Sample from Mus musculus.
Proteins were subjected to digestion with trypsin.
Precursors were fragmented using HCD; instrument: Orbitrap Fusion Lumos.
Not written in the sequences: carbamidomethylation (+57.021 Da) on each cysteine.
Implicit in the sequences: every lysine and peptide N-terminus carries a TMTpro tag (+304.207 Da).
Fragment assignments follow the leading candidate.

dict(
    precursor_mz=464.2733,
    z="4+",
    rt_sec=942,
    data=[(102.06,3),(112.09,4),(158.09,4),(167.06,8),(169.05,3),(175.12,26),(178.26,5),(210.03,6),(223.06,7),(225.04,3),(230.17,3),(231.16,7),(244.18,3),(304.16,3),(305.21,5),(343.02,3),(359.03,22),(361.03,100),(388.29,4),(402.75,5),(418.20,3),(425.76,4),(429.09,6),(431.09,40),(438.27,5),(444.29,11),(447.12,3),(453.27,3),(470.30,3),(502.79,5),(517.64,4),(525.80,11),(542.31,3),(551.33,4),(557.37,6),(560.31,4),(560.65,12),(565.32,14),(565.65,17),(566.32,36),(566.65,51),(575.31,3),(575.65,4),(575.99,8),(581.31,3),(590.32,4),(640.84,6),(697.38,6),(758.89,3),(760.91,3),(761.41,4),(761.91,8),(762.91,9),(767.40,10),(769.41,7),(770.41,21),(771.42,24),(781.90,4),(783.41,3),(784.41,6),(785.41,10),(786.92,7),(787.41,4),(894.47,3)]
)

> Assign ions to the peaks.
102.06 = imm(E), 112.09 = imm(R-NH3), 158.09 = y1-NH3, 175.12 = y1, 231.16 = b1++, 304.16 = y2, 305.21 = cleaved tag, 402.75 = b4++, 418.20 = y3, 425.76 = y4++, 438.27 = b5++, 502.79 = b6++, 517.64 = b8+++, 525.80 = y6++, 557.37 = b2-NH3, 581.31 = y7-H2O++, 590.32 = y7++, 640.84 = y8++, 697.38 = y9++

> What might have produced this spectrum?
RITEAEKNER
Estimated confidence: confident

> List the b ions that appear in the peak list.
b1, b4, b5, b6 and b8.

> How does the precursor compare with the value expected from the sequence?
The calculated value is m/z 464.2727, and the resulting error is +1.3 ppm.

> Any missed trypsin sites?
2: after R1 and K7.

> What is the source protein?
Ezrin (Ezr, P26040), residues 517 to 526.